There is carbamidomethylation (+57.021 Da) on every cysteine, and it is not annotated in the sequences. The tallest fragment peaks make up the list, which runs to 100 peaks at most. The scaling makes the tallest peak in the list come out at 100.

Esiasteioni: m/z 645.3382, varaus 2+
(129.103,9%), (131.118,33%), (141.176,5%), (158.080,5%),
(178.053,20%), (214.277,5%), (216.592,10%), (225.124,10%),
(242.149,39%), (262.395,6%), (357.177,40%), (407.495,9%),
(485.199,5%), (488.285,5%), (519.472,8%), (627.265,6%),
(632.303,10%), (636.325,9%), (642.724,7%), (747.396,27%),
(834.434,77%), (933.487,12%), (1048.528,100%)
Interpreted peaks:
- y_7, 747.396
- y_8, 834.434
- y_9, 933.487
- y_10, 1048.528
- b_2, 242.149
- b_3, 357.177
- y_1-H2O, 129.103
- b_2-NH3, 225.124
- parent-H2O 2+, 636.325
Match: LQDVSGQLNSTK [90%]
PTMs: none | Elemental formula: C53H92N16O21 | Theoretical neutral mass: 1288.6623 Da | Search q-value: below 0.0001 | Source protein: Bromodomain-containing protein 2 (BRD2, P25440) | Residues: 740-751 | Residues whose order the peaks leave open: L1-Q2, G6-K12

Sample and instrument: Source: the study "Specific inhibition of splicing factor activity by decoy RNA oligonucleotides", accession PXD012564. The sample derives from Homo sapiens. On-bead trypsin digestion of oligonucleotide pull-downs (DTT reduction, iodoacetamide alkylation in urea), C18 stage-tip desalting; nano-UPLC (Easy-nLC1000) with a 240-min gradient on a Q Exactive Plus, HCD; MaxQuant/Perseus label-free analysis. Experimental condition: strain: HEK293; material: nuclear extract; extract: biotinylated RNA oligonucleotide pull-down. Enzyme used for proteolysis: trypsin. Charge deconvolution was applied to those fragments whose charge was readable.